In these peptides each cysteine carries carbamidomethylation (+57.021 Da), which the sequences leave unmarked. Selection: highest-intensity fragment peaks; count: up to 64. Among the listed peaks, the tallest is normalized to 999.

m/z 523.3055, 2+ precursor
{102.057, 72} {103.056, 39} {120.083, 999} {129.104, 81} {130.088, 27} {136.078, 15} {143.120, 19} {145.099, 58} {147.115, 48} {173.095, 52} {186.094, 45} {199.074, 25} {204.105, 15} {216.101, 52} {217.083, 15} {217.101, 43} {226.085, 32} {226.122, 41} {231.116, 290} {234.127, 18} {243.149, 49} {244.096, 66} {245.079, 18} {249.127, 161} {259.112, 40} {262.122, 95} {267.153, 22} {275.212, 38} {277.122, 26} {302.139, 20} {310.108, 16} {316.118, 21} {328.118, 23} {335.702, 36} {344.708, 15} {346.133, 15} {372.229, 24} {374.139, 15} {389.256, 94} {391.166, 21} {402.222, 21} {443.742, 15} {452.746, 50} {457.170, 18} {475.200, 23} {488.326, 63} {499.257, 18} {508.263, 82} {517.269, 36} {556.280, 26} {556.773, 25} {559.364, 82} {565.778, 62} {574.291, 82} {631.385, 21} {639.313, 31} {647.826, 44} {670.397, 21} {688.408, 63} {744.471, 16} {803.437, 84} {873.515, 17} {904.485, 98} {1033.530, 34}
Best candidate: TAELTAAIQK (0.90)
Formula: C45H80N12O16 | Calculated mass: 1044.5815 Da | Precursor error: +14.3 ppm | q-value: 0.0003 | From protein: Master regulator for biofilm formation via regulation of RNase Y (rnyA, A0A1D2L3A4) | Location: 11-20 | Precursor neutral mass: 1044.596 Da | Order not shown by the fragments: T1-A2, T5-Q9
Ions assigned:
  102.057 E immonium
  129.104 y1-18
  130.088 y1-17
  145.099 a2
  147.115 y1
  173.095 b2
  302.139 b3
  631.385 y6
  744.471 y7
  873.515 y8
Likely also present: EFFNETDEAVNKK/3 at m/z 524.26, with y2 275.212, b2 277.122, y3 389.256, y4 488.326, y5 559.364, y6 688.408, y7 803.437, y8 904.485, y9 1033.530

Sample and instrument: Protein cleavage by trypsin. The fragmentation method was HCD, and the measurements were made on Q Exactive HF-X.